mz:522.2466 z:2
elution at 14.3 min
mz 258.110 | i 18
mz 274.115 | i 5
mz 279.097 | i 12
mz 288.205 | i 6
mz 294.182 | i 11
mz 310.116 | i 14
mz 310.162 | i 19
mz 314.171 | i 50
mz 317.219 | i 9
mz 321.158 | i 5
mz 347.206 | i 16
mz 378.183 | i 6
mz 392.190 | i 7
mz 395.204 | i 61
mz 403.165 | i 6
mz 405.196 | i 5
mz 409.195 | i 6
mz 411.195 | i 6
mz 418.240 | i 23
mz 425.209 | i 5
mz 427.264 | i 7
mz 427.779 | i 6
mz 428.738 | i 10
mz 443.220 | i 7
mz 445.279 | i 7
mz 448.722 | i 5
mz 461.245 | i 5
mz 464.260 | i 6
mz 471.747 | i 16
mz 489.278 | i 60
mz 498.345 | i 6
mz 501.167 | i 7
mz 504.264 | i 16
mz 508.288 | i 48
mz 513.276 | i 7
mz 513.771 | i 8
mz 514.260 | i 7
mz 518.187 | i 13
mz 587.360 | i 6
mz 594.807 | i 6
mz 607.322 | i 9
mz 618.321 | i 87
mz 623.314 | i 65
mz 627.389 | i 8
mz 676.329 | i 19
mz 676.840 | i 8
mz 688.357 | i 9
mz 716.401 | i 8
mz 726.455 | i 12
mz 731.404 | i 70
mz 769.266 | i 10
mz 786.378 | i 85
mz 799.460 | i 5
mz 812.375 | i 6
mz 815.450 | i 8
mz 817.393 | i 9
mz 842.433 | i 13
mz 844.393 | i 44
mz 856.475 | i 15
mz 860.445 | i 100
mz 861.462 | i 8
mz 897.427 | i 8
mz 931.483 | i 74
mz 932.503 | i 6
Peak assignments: y3 +YGR (395.204); y4 +I (508.288); y5 +D (623.314); y6 +Y (786.378); b2 +EQ (258.110); b3-H2O (403.165); b4-H2O (518.187)
Possible peptides:
- EQYDIYGR (probable, 90%)
Formula: C46H66N12O16
Matched intensity: 24%
Bonds covered: 4 of 7
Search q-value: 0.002
Neutral mass: 1042.479 Da
Stretches of unproven order: E1-Q2, Y6-R8
Another precursor seems to contribute: IAELEAATAR (2+, m/z 522.79): b3 (314.171); y3 (347.206); y4 (418.240); y5 (489.278); y6 (618.321); y7 (731.404); y8 (860.445); y9 (931.483)

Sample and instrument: The sample was sourced from Myxococcus xanthus. Cells with biotin 100 µM and cephalexin 35 µg/ml for 4 h; RIPA lysis, streptavidin bead enrichment, on-bead trypsin digest, C18 desalting; nanoLC C18 40 min gradient, Orbitrap Exploris 480, data-dependent acquisition. The sample: material: cells; treatment: biotin 100 µM and cephalexin 35 µg/ml; time: 4 h; medium: 1% CTT liquid medium; extract: streptavidin enrichment of biotinylated proteins, on-bead tryptic digest. The digesting enzyme was trypsin. Instrument and fragmentation method: Orbitrap Exploris 480, HCD.